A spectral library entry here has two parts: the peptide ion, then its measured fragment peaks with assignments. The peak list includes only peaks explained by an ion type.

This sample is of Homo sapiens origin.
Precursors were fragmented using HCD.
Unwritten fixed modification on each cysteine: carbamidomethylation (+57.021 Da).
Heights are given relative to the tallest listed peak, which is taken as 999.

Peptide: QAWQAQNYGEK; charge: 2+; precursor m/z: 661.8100
<peaks>
MZ=129.10 | int=167 | label=y1-18
MZ=147.11 | int=179 | label=y1
MZ=159.09 | int=570 | label=imm. W
MZ=172.11 | int=241 | label=a2
MZ=182.09 | int=327 | label=b2-18
MZ=200.10 | int=286 | label=b2
MZ=315.14 | int=188 | label=internal WQ
MZ=333.18 | int=312 | label=y3
MZ=368.17 | int=103 | label=b3-18
MZ=369.16 | int=253 | label=b3-17
MZ=386.18 | int=325 | label=b3
MZ=460.22 | int=103 | label=y8-18^2
MZ=496.24 | int=304 | label=y4
MZ=568.26 | int=120 | label=b5-17
MZ=610.28 | int=285 | label=y5
MZ=652.81 | int=999 | label=parent-18^2
MZ=721.32 | int=152 | label=y6-17
MZ=738.34 | int=286 | label=y6
MZ=809.38 | int=916 | label=y7
MZ=920.41 | int=424 | label=y8-17
MZ=937.44 | int=362 | label=y8
MZ=1123.52 | int=425 | label=y9
</peaks>
Match probability: 99%

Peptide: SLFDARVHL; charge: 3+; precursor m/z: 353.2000
<peaks>
MZ=86.10 | int=530 | label=imm. L/I
MZ=110.07 | int=156 | label=imm. H
MZ=120.08 | int=518 | label=imm. F
MZ=132.10 | int=68 | label=y1
MZ=173.13 | int=999 | label=a2
MZ=201.12 | int=81 | label=b2
MZ=235.11 | int=44 | label=internal FD-28
MZ=263.10 | int=49 | label=internal FD
MZ=269.16 | int=55 | label=y2
MZ=298.19 | int=288 | label=y5^2
MZ=355.70 | int=49 | label=y6^2
MZ=420.23 | int=25 | label=y7-18^2
MZ=429.24 | int=267 | label=y7^2
MZ=464.27 | int=72 | label=internal ARVH
MZ=490.24 | int=39 | label=internal FDAR
MZ=595.37 | int=131 | label=y5
MZ=710.40 | int=179 | label=y6
</peaks>
Match probability: 99%